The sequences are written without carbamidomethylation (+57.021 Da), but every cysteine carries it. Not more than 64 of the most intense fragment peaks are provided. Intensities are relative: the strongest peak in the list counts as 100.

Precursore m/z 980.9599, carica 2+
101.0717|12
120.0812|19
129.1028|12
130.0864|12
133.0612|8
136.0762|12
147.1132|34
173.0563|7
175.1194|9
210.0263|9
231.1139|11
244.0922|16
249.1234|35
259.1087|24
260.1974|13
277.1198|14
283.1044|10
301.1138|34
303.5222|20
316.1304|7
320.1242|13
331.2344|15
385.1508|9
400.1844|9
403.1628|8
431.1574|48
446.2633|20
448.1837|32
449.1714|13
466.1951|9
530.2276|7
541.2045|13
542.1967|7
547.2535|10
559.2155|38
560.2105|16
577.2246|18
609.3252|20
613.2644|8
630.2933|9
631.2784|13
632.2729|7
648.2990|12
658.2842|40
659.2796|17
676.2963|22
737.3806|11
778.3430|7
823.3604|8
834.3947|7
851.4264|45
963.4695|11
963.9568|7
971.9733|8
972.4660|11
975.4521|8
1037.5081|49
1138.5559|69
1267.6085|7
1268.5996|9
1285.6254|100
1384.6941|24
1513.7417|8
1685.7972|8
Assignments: 147.1132: y1 +K; 260.1974: y2 +I; 331.2344: y3 +A; 446.2633: y4 +D; 609.3252: y5 +Y; 737.3806: y6 +Q; 851.4264: y7 +N; 1037.5081: y8 +W; 1138.5559: y9 +T; 1285.6254: y10 +F; 1384.6941: y11 +V; 277.1198: b2 +EF; 449.1714: b4 +GD; 577.2246: b5 +Q; 676.2963: b6 +V; 823.3604: b7 +F; 129.1028: y1-H2O; 130.0864: y1-NH3; 834.3947: y7-NH3; 1267.6085: y10-H2O; 1268.5996: y10-NH3; 259.1087: b2-H2O; 316.1304: b3-H2O; 431.1574: b4-H2O; 559.2155: b5-H2O; 658.2842: b6-H2O; 249.1234: a2; 648.2990: a6; 173.0563: internal GD; 244.0922: internal DQ; 301.1138: internal GDQ; 320.1242: internal FGD; 400.1844: internal GDQV; 448.1837: internal FGDQ; 101.0717: Imm-Q; 120.0812: Imm-F; 136.0762: Imm-Y
Top candidate: EFGDQVFTWNQYDAIK [0.99]
PTMs: none | Elemental formula: C91H125N21O28 | From protein: Isocitrate dehydrogenase [NADP] (icd, A0ABT6TD27)

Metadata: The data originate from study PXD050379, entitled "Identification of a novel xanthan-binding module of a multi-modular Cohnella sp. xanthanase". organism=Cohnella sp. The sample: strain: 56 VKM B-36720; genome: JAZDQE000000000; material: culture supernatant (secretome); extract: in-gel tryptic digest. Digestion of the proteins employed trypsin. Note that the data were acquired on Q Exactive HF with HCD fragmentation.